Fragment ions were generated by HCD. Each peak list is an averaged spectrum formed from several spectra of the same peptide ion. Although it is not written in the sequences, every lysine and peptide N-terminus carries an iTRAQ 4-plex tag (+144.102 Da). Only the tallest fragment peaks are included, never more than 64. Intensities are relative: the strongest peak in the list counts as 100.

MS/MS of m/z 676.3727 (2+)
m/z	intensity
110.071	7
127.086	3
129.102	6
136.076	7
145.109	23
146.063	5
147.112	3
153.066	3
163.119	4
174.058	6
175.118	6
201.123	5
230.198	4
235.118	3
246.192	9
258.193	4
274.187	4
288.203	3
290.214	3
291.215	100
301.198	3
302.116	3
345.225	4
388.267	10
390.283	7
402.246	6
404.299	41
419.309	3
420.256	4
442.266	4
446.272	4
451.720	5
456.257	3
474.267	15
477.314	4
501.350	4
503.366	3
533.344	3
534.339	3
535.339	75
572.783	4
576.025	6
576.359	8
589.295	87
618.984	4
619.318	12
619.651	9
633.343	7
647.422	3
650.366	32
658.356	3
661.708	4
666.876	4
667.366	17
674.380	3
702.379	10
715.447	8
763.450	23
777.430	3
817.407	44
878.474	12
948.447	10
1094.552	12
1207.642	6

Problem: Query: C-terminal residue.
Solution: That is lysine (K).

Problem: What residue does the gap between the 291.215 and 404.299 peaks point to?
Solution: Observed difference: 113.084. Matching residue: leucine or isoleucine (L/I). Residue mass: 113.084.

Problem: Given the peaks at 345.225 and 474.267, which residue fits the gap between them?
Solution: The interval measures 129.042 and matches glutamate (E), residue mass 129.043.

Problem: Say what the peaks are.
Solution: 145.109 whole tag; 230.198 a(1); 258.193 b(1); 274.187 y(1)-NH3; 291.215 y(1); 345.225 b(2); 404.299 y(2); 446.272 a(3); 456.257 b(3)-H2O; 474.267 b(3); 535.339 y(3); 589.295 b(4); 633.343 y(4)-NH3; 650.366 y(4); 667.366 parent-H2O(2+); 674.380 a(5); 702.379 b(5); 763.450 y(5); 817.407 b(6); 878.474 y(6); 948.447 b(7); 1094.552 y(8)

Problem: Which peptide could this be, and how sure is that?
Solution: LSEDIDMIK (confidence 99%)

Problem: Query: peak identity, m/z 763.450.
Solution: The peak at m/z 763.450 comes from y(5), that is, the last 5 residues (IDMIK), charge 1+.

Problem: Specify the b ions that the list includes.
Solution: b1, b2, b3, b4, b5, b6 and b7.